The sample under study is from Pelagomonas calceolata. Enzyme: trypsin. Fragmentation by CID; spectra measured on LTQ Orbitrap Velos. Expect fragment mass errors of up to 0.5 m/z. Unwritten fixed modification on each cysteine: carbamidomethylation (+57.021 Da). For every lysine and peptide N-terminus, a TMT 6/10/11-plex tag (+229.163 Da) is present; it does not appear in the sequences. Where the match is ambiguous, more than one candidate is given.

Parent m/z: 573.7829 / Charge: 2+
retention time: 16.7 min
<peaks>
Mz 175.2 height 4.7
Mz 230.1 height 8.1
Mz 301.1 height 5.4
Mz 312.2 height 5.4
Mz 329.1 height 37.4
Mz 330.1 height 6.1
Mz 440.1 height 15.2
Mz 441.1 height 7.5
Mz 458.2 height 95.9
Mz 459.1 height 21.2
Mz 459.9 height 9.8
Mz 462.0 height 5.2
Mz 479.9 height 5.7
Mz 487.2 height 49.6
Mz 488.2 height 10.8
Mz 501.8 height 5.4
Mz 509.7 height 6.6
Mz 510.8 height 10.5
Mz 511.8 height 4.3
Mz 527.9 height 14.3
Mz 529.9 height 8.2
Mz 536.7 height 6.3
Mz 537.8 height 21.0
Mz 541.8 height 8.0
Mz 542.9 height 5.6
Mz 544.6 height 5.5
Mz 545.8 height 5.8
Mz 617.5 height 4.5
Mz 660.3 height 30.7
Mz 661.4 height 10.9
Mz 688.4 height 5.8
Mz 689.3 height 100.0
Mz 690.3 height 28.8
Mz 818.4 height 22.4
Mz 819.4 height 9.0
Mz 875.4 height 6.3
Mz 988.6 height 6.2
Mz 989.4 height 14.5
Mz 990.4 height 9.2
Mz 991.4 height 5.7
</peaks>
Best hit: AADSDEGPR (firm)
PTMs: only the fixed ones
Molecular formula: C43[13C]4H76N13[15N]O19
Protein's organism: Pelagomonas calceolata
Precursor neutral mass: 1145.551 Da
Peak labels:
y1	175.2
y4 2+	230.1
b1	301.1
y3-NH3	312.2
y3	329.1
y4	458.2
y4 13C	459.1
b3	487.2
b3 13C	488.2
y6	660.3
y6 13C	661.4
b5	689.3
b5 13C	690.3
b6	818.4
b6 13C	819.4
b7	875.4